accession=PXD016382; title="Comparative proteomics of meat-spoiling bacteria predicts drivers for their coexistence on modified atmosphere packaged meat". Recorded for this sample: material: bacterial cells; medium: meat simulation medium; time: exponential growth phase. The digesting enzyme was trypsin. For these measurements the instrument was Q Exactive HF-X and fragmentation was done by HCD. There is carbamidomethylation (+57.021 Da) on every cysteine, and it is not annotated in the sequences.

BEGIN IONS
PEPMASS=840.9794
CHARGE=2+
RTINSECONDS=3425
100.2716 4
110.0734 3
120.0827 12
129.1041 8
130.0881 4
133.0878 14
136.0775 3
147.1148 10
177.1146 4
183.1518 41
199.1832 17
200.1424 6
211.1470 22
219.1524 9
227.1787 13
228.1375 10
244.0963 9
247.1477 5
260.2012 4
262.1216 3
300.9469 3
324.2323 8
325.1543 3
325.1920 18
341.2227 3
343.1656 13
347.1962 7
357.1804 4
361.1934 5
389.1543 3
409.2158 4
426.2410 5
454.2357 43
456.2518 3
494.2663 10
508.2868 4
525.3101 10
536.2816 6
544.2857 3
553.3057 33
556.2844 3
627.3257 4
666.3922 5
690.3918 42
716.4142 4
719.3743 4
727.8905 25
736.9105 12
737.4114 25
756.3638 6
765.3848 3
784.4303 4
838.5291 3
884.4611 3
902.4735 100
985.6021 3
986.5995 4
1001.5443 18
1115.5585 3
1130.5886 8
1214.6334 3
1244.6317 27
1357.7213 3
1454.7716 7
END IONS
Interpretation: ILPINEVPDPVFAEK (99%)
Modifications: none; Molecular formula: C79H125N17O23; Error: +18.3 ppm; Backbone bonds with an ion: 11 of 14; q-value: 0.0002
Peak annotations:
ion	m/z
y1	147.11
y3	347.20
y4	494.27
y6	690.39
y8	902.47
y9	1001.54
y10	1130.59
y11	1244.63
y12	1357.72
y13	1454.77
y13++	727.89
y14++	784.43
b2	227.18
b3	324.23
y1-H2O	129.10
y1-NH3	130.09
y8-H2O	884.46
y13-NH3++	719.37
a2	199.18
int. LP-CO	183.15
int. IN-CO	200.14
int. LP	211.15
int. VF-CO	219.15
int. IN	228.14
int. NE	244.10
int. VF	247.15
int. NEV-H2O	325.15
int. PIN	325.19
int. NEV	343.17
int. INE	357.18
int. VPDP	409.22
int. PINE	454.24
int. INEV	456.25
int. PVFAE	544.29
int. PINEV	553.31
int. PDPVF	556.28
int. PDPVFA	627.33
F immonium	120.08